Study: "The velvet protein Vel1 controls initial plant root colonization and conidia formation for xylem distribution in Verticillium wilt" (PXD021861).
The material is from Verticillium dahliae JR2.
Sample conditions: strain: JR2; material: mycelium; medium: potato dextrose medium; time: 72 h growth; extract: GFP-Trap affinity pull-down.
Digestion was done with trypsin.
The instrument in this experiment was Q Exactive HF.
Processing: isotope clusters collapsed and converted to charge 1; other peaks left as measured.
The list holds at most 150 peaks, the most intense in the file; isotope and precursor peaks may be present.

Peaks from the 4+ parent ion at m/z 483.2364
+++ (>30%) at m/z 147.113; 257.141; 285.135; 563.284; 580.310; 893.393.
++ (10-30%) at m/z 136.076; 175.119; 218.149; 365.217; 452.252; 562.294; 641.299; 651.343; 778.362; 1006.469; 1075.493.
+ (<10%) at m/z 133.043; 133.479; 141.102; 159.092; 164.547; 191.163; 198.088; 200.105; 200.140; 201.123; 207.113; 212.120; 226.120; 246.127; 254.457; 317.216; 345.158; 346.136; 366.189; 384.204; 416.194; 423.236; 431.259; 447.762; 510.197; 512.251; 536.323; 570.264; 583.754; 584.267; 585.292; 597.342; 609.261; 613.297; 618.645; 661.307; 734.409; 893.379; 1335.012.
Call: HFVAEGHDLC(cam)LAQSFAK
Confidence: 0.99
Alternatives: none in contention
Modified residues: carbamidomethylation on C10
Chemical formula: C86H128N24O25S
Mass error: -2.0 ppm
Intensity explained: 69%
Bond coverage: 13 of 16
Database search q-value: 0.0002
Order not shown by the fragments: H1-F2, A4-G6
Identified fragments: 893.393 is b8, 285.135 is b2, 563.284 is y5-NH3, 147.113 is y1, 257.141 is a2, 580.310 is y5, 452.252 is y4, 218.149 is y2, 1006.469 is b9, 651.343 is y6, 365.217 is y3, 562.294 is y5-H2O, 641.299 is b6, 778.362 is b7, 133.043 is immonium C(cam), 583.754 is b10++, 200.140 is y2-H2O, 345.158 is C(cam)LA internal, 366.189 is b3-H2O, 384.204 is b3, 201.123 is y2-NH3